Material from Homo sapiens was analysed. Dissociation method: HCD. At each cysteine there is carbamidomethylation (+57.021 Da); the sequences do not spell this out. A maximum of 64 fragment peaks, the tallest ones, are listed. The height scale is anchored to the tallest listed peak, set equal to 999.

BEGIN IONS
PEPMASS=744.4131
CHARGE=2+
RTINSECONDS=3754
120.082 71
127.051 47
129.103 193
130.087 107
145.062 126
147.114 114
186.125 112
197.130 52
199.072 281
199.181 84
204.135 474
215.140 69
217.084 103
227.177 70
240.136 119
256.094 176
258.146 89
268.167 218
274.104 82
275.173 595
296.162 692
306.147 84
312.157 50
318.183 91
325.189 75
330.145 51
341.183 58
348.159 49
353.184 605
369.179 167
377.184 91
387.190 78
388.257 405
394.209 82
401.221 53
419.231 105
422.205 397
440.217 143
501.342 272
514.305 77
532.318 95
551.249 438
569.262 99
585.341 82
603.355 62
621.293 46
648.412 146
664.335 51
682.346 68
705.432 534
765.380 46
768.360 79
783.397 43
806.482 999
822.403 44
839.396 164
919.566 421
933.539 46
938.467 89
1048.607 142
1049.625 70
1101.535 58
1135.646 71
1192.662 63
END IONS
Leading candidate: [Gln->pyro-Glu]-QALGSEITGFLLAGK
Conf.: 99%
Modifications: cyclisation to pyroglutamate on the N-terminus
Molecular formula: C68H110N16O21
Calculated monoisotopic mass: 1486.8031 Da
Mass error: +5.7 ppm
Explained intensity: 85%
Cleavages seen: 12 of 14
Protein match: Secretoglobin family 1D member 1 (SCGB1D1, O95968)
Organism: Homo sapiens
Neutral mass: 1486.812 Da
Matched peaks:
147.11  y1
204.14  y2
275.17  y3
388.26  y4
501.34  y5
648.41  y6
705.43  y7
806.48  y8
919.57  y9
1048.61  y10
1135.65  y11
1192.66  y12
296.16  b3
353.18  b4
440.22  b5
569.26  b6
682.35  b7
783.40  b8
129.10  y1-H2O
130.09  y1-NH3
186.13  y2-H2O
258.15  y3-NH3
422.21  b5-H2O
551.25  b6-H2O
664.34  b7-H2O
765.38  b8-H2O
822.40  b9-H2O
268.17  a3
325.19  a4
127.05  internal GS-H2O
145.06  internal GS
197.13  internal IT-H2O
199.07  internal SE-H2O
199.18  internal LL-CO
215.14  internal IT
217.08  internal SE
227.18  internal LL
256.09  internal GSE-H2O
274.10  internal GSE
306.15  internal TGF
318.18  internal GFL
387.19  internal LGSE
419.23  internal ITGF
120.08  immonium F